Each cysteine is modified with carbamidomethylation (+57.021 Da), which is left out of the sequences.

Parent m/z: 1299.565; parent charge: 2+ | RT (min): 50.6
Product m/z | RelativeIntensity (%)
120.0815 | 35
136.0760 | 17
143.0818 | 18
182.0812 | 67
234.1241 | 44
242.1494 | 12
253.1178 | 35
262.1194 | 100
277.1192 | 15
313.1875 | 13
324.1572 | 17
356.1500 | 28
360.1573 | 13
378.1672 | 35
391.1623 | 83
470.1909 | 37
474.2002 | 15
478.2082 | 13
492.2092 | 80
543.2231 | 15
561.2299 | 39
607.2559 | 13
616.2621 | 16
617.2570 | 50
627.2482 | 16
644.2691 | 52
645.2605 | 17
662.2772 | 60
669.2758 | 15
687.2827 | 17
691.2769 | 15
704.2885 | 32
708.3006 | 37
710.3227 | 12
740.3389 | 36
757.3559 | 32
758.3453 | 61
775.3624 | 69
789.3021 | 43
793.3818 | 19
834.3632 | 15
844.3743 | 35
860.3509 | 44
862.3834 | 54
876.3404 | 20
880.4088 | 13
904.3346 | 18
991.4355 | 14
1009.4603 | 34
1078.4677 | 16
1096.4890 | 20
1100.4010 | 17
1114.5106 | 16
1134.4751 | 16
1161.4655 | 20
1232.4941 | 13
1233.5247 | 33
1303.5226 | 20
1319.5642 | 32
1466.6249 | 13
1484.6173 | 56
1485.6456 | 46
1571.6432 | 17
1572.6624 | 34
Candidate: NFETSTLSFSPEENFGDDSGLAAY [highly likely]
Elemental formula: C114H160N26O44; Theoretical neutral mass: 2597.1082 Da; Matched intensity: 56%; Protein match: 2-Hydroxyacid oxidase 1 (HAO1, Q9UJM8); Observed mass: 2597.115 Da; Order not shown by the fragments: N1-F2, S5-L7, P11-L21
Assignments:
262.12: b2
391.16: b3
492.21: b4
775.36: b7-H2O
182.08: y1
662.28: b6-H2O
1484.62: y14
862.38: b8-H2O
617.26: internal PEENF
234.12: a2
561.23: b5-H2O
470.19: internal PEEN
120.08: imm. F
378.17: internal FET
253.12: y2
1009.46: b9-H2O
1096.49: b10-H2O
793.38: b7
143.08: internal AA
1571.64: y15
324.16: y3
136.08: imm. Y
1114.51: b10
474.20: b4-H2O
277.12: internal FE
1466.62: y14-H2O
313.19: internal GLAA
360.16: internal FET-H2O
880.41: b8
242.15: internal GLA

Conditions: The sample was sourced from Homo sapiens. Ions fragmented via HCD.